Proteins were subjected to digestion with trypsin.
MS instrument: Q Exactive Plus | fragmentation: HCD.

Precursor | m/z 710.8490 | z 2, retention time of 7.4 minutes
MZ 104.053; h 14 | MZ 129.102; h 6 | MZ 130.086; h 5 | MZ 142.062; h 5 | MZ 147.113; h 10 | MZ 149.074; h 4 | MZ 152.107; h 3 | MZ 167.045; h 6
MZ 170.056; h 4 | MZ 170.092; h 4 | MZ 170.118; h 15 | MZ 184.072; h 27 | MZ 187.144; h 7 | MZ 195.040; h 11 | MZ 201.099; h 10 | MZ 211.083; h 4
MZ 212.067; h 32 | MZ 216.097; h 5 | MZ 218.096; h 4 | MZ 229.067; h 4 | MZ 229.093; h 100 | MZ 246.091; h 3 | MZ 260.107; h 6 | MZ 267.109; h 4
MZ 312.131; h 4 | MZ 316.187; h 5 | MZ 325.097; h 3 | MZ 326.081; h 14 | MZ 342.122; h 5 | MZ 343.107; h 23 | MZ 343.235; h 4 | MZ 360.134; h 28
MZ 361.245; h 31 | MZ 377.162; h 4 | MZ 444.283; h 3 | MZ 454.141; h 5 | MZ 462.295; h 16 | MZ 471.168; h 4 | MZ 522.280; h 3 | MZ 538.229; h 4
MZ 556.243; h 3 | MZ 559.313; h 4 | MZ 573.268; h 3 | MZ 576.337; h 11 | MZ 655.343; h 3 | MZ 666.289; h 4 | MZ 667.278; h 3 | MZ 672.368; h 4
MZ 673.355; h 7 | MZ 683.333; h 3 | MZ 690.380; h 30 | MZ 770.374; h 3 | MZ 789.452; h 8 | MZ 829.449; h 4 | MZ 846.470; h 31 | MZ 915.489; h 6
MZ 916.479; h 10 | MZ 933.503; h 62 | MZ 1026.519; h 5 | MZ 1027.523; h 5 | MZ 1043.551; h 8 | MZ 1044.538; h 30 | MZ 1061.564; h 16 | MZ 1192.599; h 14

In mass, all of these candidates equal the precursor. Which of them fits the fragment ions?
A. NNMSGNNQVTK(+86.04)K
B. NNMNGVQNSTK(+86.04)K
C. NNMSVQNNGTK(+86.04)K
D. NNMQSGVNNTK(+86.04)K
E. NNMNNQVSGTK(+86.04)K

(D)
Tally of matched b and y ions: 7 for A, 7 for B, 7 for C, 12 for D and 7 for E.

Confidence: 0.90
Annotated peaks: y1 (147.11), y2 (361.25), y3 (462.30), y4 (576.34), y5 (690.38), y6 (789.45), y7 (846.47), y8 (933.50), y9 (1061.56), y10 (1192.60), b2 (229.09), b3 (360.13), y1-H2O (129.10), y1-NH3 (130.09), y2-H2O (343.24), y3-H2O (444.28), y4-NH3 (559.31), y5-H2O (672.37), y5-NH3 (673.36), y7-NH3 (829.45), y8-H2O (915.49), y8-NH3 (916.48), y9-H2O (1043.55), y9-NH3 (1044.54), y9-H2O^2+ (522.28), b2-H2O (211.08), b2-NH3 (212.07), b3-H2O (342.12), b3-NH3 (343.11), b4-NH3 (471.17), a2 (201.10), internal QS (216.10), internal NM-CO (218.10), internal NM (246.09), internal MQ (260.11), internal TK(+86.04) (316.19), imm. M (104.05)